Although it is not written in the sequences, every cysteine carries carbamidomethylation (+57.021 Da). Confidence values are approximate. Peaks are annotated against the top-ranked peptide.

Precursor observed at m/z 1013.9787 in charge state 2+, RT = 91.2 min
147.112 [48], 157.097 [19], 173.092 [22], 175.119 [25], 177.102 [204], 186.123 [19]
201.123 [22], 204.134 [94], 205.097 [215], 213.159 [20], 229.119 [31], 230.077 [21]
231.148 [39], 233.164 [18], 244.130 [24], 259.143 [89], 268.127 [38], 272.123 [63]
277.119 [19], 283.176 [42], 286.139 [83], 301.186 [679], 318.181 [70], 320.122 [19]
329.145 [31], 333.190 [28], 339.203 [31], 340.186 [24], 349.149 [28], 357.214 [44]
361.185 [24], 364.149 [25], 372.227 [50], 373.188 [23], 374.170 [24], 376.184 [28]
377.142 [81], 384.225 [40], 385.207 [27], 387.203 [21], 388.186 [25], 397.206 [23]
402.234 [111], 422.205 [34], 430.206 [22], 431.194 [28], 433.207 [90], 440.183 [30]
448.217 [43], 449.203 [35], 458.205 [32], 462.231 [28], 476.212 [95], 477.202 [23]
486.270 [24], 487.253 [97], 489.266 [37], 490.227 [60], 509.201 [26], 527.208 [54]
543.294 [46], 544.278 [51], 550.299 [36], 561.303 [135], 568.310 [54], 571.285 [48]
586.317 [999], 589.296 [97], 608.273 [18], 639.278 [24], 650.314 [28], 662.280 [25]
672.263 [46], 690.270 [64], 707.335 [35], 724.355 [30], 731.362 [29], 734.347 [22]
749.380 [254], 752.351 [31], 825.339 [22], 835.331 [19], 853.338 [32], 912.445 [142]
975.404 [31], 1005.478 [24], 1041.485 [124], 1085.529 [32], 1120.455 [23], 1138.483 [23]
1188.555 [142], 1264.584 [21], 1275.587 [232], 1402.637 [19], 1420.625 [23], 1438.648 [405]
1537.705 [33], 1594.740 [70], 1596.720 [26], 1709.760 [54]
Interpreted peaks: y1 +K 147.112 | y2 +G 204.134 | y3 +P 301.186 | y4 +T 402.234 | y5 +S 489.266 | y6 +P 586.317 | y7 +Y 749.380 | y8 +Y 912.445 | y9 +E 1041.485 | y10 +F 1188.555 | y11 +S 1275.587 | y12 +Y 1438.648 | y13 +V 1537.705 | y14 +G 1594.740 | y15 +D 1709.760 | b2 +GF 205.097 | b3 +L 318.181 | b4 +D 433.207 | b5 +G 490.227 | b6 +V 589.296 | y2-18 186.123 | y3-18 283.176 | y4-18 384.225 | y4-17 385.207 | y6-18 568.310 | b6-18 571.285 | b7-18 734.347 | a2 177.102 | a5 462.231 | a6 561.303 | int GV 157.097 | int LD-28 201.123 | int LD 229.119 | int DGV 272.123 | int FE 277.119 | int LDG 286.139 | int SFE 364.149 | int FLD 376.184 | int FEY 440.183 | int YPST 449.203 | int YSFE 527.208
Assignment: GFLDGVYSFEYYPSTPGK
Confidence: 0.99
Alternatives: nothing close
Modifications: none
Chemical formula: C97H131N19O29
Mass error: +3.4 ppm
Share of listed intensity explained: 72%
Backbone bonds with an ion: 16 of 17
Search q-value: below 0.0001
Protein: Filamin-B (Flnb, Q80X90)
Location: 505-522
Organism: Mus musculus
Neutral mass: 2025.943 Da

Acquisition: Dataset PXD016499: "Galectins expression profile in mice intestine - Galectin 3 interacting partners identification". The sample was sourced from Mus musculus. Enzyme: trypsin. Fragmentation technique: HCD.